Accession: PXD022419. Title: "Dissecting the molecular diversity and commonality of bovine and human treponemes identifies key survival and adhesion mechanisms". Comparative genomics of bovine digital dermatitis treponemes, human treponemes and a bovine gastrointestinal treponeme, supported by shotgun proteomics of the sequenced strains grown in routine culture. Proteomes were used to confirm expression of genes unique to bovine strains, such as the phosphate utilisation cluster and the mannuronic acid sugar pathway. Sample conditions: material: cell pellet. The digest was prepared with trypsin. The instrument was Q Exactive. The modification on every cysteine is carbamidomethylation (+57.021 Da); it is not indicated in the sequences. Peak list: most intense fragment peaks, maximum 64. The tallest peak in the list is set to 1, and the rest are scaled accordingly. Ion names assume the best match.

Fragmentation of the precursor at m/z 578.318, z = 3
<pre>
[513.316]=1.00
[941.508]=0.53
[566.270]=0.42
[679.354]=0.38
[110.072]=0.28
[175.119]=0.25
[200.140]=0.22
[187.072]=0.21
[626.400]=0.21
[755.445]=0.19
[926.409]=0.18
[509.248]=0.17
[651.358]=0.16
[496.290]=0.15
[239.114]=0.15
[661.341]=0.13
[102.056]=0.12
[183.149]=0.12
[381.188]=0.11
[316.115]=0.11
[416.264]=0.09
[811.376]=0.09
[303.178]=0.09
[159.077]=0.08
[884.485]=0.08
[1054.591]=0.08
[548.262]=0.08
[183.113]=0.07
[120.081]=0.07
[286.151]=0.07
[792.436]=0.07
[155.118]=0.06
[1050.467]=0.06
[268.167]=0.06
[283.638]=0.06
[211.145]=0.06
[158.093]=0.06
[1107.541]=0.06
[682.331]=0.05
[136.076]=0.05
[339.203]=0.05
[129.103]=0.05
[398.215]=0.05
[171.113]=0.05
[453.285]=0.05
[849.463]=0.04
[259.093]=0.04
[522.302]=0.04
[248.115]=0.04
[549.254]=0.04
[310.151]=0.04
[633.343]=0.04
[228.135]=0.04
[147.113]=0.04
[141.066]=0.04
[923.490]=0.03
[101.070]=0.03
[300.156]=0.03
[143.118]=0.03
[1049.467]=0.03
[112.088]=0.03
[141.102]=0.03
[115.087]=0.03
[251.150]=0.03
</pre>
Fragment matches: 101.070 is imm Q; 102.056 is imm E; 110.072 is imm H; 112.088 is imm R-17; 143.118 is internal GL-28; 158.093 is y1-17; 159.077 is internal GE-28; 171.113 is internal GL; 175.119 is y1; 183.149 is internal IP-28; 187.072 is internal GE; 211.145 is internal IP; 239.114 is b2; 259.093 is internal EE; 268.167 is internal PLG; 283.638 is b6^2; 286.151 is y3-17; 300.156 is internal IGE; 303.178 is y3; 310.151 is b3; 316.115 is internal GEE; 339.203 is internal PLGA; 381.188 is b4; 416.264 is y4; 496.290 is y5-17; 509.248 is b5; 513.316 is y5; 548.262 is b6-18; 566.270 is b6; 626.400 is y6; 651.358 is a7; 661.341 is b7-18; 679.354 is b7; 755.445 is y7; 792.436 is b8; 849.463 is b9; 884.485 is y8; 923.490 is y9-18; 941.508 is y9; 1054.591 is y10; 1107.541 is b11
Top candidate: HTAAQGLIGEEIPLGAR
Estimated confidence: very high
Alternative assignments: -
Elemental formula: C75H125N23O24
Theoretical neutral mass: 1731.9268 Da
Intensity explained: 81%
Cleavages seen: 14 of 16
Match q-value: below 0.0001
From protein: HD-GYP domain-containing protein (HMPREF9195_00955, A0AA87TF75)
Position in protein: 336-352
Likely interfering peptide: NLDECSLFR (2+), giving 228.135 is b2; 522.302 is y4; 682.331 is y5; 811.376 is y6; 926.409 is y7